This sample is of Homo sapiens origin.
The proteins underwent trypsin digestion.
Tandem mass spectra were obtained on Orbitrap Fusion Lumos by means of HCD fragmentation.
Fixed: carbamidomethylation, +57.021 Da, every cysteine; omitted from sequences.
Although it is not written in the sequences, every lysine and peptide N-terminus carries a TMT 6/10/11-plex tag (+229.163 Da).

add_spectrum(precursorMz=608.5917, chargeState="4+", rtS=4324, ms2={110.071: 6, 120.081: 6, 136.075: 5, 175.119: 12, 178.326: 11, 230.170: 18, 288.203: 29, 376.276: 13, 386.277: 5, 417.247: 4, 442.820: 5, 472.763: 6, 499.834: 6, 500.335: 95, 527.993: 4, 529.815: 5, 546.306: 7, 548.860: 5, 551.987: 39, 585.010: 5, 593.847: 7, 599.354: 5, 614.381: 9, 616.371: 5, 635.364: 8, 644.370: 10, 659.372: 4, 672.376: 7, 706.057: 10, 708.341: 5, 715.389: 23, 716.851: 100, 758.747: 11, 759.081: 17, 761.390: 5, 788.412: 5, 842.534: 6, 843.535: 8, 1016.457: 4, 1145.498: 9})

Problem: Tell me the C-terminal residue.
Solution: That is arginine (R).

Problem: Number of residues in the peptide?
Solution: Residue count: 16.

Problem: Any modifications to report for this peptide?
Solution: Nope.

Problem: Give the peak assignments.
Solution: y1 +R = 175.12, y2 +L = 288.20, y3 +E = 417.25, y5 +IE = 659.37, y6 +E = 788.41, y7^2 +R = 472.76, y11^2 = 716.85, b3^2 +LKA = 386.28, b4^2 +L = 442.82, b5^2 +D = 500.34, b6^2 +P = 548.86, b7^2 +M = 614.38, b13^3 = 672.38, b14^3 +E = 715.39, y11-NH3^2 = 708.34, cleaved tag = 230.17

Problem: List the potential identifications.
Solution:
  LKALDPMMEREIEELR (prob. 99%)